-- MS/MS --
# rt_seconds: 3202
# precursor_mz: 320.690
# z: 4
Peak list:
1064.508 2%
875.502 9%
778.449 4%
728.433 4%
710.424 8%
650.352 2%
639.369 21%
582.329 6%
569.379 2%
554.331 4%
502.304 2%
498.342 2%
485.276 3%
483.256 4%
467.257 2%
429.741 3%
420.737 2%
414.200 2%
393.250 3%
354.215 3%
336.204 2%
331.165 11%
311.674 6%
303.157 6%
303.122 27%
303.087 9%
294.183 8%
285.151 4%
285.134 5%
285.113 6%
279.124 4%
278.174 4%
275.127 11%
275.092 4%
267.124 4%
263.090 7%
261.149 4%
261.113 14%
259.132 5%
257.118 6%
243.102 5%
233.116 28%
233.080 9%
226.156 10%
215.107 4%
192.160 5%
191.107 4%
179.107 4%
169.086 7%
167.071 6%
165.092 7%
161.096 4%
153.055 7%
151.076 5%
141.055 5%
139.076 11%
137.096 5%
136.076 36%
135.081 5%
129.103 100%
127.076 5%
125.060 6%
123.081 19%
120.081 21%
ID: LYKPKQEVKF
Est. probability: 0.99
Bonds covered: 5 of 9
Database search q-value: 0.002
Protein match: CD109 antigen (CD109, Q6YHK3)
Species: Homo sapiens
Stretches of unproven order: L1-K3, Q6-E7, K9-F10
Annotation:
120.08 → imm(F)
136.08 → imm(Y)
294.18 → y2
393.25 → y3
429.74 → y7-NH3++
485.28 → b4-NH3
502.30 → b4
650.35 → y5
778.45 → y6
875.50 → y7

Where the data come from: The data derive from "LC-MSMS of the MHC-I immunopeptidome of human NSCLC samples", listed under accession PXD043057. This one is from Homo sapiens. The sample: material: lung tumor tissue; clinical group: non-small cell lung carcinoma; extract: MHC class I immunoprecipitation (W6/32), eluted peptides. No protease was used to prepare these peptides. The instrument in this experiment was orbitrap.